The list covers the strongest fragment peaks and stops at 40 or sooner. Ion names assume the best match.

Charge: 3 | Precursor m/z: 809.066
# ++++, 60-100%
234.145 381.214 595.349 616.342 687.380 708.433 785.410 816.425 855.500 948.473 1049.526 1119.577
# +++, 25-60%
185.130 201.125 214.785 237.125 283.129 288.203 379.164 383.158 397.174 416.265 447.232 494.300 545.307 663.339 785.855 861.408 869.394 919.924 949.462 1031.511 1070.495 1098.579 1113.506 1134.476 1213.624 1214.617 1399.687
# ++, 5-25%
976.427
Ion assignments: y2 234.145, y3 381.214, y4 494.300, y5 595.349, y6 708.433, y7 855.500, y9 1098.579, y10 1213.624, b7 785.410, b8 948.473, b9 1049.526, b13 2+ 785.855, b9-H2O 1031.511, y10 M+1 1214.617
Matches: {"KLVEGEEYTYDNEFLTIFSK": "99%"}
Modifications: none | Elemental formula: C112H165N23O37 | Explained intensity: 45% | Species: Plasmodium falciparum | Order not shown by the fragments: K1-E7, N12-E13, S19-K20

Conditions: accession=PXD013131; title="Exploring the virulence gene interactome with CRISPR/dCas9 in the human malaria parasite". The sample was sourced from Plasmodium falciparum 3D7. Digestion enzyme: trypsin. Fragmentation by HCD; spectra measured on Q Exactive HF-X.